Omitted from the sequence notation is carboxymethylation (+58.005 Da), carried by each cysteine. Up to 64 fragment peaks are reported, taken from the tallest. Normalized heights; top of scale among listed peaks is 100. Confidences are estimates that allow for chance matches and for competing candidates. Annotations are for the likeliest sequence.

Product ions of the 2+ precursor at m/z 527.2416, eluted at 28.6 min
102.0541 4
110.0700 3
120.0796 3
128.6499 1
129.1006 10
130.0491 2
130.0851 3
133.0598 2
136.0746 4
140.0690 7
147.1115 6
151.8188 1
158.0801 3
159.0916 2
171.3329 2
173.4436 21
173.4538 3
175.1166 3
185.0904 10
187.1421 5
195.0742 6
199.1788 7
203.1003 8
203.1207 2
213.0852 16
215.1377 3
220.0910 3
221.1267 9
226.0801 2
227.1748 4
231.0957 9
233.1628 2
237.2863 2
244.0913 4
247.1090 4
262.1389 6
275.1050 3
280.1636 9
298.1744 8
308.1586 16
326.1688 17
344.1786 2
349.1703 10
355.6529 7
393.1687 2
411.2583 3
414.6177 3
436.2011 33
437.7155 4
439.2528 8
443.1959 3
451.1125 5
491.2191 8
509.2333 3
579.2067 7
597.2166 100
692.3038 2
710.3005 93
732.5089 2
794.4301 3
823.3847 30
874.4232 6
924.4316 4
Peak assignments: 147.11 -> y1; 262.14 -> y2; 349.17 -> y3; 436.20 -> y4; 597.22 -> y5; 710.30 -> y6; 355.65 -> y6++; 823.38 -> y7; 924.43 -> y8; 231.10 -> b2; 344.18 -> b3; 129.10 -> y1-H2O; 130.09 -> y1-NH3; 579.21 -> y5-H2O; 213.09 -> b2-H2O; 326.17 -> b3-H2O; 439.25 -> b4-H2O; 102.05 -> a1; 203.10 -> a2; 187.14 -> internal-TI-CO; 199.18 -> internal-IL-CO; 215.14 -> internal-TI; 227.17 -> internal-IL; 247.11 -> internal-LC-CO; 275.11 -> internal-LC; 451.11 -> internal-CSSD
Putative peptide: ETILCSSDK (very strong)
PTMs: only the fixed ones | Elemental formula: C42H72N10O19S | Monoisotopic mass: 1052.4696 Da | Share of listed intensity explained: 71% | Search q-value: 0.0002

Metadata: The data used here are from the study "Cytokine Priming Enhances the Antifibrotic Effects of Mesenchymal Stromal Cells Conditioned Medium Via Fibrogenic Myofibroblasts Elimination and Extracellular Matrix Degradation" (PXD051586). The sample comes from Homo sapiens. Sample conditions: strain: adipose-derived mesenchymal stromal cells; material: conditioned medium; treatment: none (resting); extract: proteins retained on 3 kDa filter. The proteins underwent trypsin digestion. Spectra from Orbitrap Fusion.